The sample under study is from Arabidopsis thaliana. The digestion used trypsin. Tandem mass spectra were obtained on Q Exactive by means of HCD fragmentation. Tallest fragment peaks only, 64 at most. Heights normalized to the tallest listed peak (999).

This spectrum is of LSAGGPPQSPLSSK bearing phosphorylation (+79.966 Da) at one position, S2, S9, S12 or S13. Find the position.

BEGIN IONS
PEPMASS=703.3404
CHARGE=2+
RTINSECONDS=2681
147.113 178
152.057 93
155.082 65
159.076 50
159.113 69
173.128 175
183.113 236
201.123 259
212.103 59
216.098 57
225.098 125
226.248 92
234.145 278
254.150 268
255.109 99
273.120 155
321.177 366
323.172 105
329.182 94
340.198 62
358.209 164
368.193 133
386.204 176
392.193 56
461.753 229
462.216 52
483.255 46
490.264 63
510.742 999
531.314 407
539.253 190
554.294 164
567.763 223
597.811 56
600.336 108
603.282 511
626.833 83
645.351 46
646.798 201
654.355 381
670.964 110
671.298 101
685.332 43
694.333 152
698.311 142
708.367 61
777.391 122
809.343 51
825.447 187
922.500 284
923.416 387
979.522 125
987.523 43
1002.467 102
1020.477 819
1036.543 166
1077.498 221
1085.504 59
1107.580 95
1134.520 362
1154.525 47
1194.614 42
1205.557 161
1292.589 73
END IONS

On the basis of y3 at 321.177, y5 at 531.314 and b11 at 1085.504, the site that fits is S9, not S12. Checked against y2 at 234.145, y3 at 321.177 and y5 at 531.314: S9 fits, no fit for S13. Evidence: y9 2+ at 510.742, y12 2+ at 603.282 and y9 at 1020.477. Fits S9. Does not fit S2. Result: site S9, LSAGGPPQS(+79.97)PLSSK.

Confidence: very high, 99%
Peak assignments:
147.113	y1
155.082	GP internal
159.076	SA internal
173.128	a2
183.113	b2-H2O
201.123	b2
212.103	GGP internal
216.098	SAG internal
234.145	y2
254.150	b3-H2O
273.120	SAGG internal
321.177	y3
323.172	PPQ internal
329.182	b4
358.209	a5
368.193	b5-H2O
386.204	b5
461.753	y9-H3PO4 2+
462.216	y8 2+
483.255	b6
490.264	y10-H3PO4 2+
510.742	y9 2+
531.314	y5
539.253	y10 2+
554.294	y12-H3PO4 2+
567.763	y11 2+
597.811	y13-H3PO4 2+
600.336	y6-H3PO4
603.282	y12 2+
646.798	y13 2+
654.355	precursor-H3PO4 2+
694.333	precursor-H2O 2+
698.311	y6
708.367	b8
777.391	b9-H3PO4
809.343	y7-NH3
825.447	y8-H3PO4
922.500	y9-H3PO4
923.416	y8
979.522	y10-H3PO4
987.523	b11-H3PO4
1002.467	y9-H2O
1020.477	y9
1036.543	y11-H3PO4
1077.498	y10
1085.504	b11
1107.580	y12-H3PO4
1134.520	y11
1154.525	b12-H2O
1194.614	y13-H3PO4
1205.557	y12
1292.589	y13